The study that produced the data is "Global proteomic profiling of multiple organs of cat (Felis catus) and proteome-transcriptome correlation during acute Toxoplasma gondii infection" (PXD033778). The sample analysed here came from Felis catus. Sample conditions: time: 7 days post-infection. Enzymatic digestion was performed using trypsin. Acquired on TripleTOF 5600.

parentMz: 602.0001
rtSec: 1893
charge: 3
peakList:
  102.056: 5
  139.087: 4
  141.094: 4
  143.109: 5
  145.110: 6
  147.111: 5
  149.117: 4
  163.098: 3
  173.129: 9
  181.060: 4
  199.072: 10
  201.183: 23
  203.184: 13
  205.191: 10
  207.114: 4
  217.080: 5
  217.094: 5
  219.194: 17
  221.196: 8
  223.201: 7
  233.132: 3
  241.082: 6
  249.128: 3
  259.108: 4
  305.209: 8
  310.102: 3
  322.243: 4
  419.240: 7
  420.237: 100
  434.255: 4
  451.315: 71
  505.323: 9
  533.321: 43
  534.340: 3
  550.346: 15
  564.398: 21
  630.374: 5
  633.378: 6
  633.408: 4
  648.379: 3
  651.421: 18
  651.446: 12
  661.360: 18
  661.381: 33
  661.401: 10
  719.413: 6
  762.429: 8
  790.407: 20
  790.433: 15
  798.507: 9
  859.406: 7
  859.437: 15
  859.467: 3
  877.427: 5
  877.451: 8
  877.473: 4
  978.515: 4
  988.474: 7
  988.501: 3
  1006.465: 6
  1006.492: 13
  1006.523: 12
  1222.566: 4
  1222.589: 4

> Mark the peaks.
102.056 is Imm-E; 199.072 is ES-18 internal; 217.080 is ES internal; 305.209 is cleaved tag; 420.237 is b1; 451.315 is y1; 505.323 is a2; 533.321 is b2; 564.398 is y2; 633.378 is a3; 661.381 is b3; 859.437 is b5-18; 877.451 is b5; 988.474 is b6-18; 1006.492 is b6; 1222.589 is b8-18

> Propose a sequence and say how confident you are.
[iTRAQ8plex]-DLQESEFSIK[iTRAQ8plex] - very high

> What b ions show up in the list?
b1, b2, b3, b5 and b6.

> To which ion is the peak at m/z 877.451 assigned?
Peak m/z 877.451 -> b5: the first 5 residues (DLQES), charge 1+.

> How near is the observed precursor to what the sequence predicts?
Taking 602.0031 as the calculated m/z, the error equals -5.0 ppm.